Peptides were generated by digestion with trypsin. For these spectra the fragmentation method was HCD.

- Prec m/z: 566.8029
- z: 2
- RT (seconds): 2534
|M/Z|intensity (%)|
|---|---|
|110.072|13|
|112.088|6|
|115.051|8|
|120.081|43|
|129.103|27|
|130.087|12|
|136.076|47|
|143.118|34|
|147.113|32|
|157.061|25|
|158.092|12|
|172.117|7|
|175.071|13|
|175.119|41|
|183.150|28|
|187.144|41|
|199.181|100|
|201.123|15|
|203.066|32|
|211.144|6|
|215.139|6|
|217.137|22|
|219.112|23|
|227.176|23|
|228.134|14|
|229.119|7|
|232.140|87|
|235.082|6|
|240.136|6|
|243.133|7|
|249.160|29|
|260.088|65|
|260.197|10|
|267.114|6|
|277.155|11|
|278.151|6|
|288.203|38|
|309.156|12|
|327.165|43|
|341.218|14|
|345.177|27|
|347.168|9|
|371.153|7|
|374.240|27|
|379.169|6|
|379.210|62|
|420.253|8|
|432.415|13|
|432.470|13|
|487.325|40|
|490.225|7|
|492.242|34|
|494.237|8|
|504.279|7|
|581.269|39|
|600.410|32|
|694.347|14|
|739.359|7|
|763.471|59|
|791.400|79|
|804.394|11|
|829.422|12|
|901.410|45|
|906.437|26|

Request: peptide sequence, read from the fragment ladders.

With a charge of 2+, the precursor at m/z 566.8029 amounts to 1131.591 Da as a neutral molecule.

Start at 19.018 (water plus a proton) and follow the y series from the C-terminus:
y1 175.119: +156.101 = R
y2 232.140: +57.021 = G
y3 379.210: +147.070 = F
y4 494.237: +115.027 = D
y5 581.269: +87.032 = S
y6 694.347: +113.078 = L/I
y7 791.400: +97.053 = P
y8 906.437: +115.037 = D
Intact peptide (MH+) less the final y ion: 226.16 = possibly L/I + L/I

Combined: [226.16]DPLSDFGR. These steps give only the mass of each gap. Leu and Ile weigh the same, so both are written L.

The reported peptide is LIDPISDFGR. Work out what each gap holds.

- LI: calculated 226.168, observed 226.16
Peptide mass: 1131.592 Da (calculated).

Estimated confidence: 99%
Peak annotations:
* 199.181 = a2
* 232.140 = y2
* 791.400 = y7
* 379.210 = y3
* 120.081 = imm F
* 175.119 = y1
* 581.269 = y5
* 906.437 = y8
* 227.176 = b2
* 694.347 = y6
* 158.092 = y1-NH3
* 494.237 = y4
* 112.088 = imm R-NH3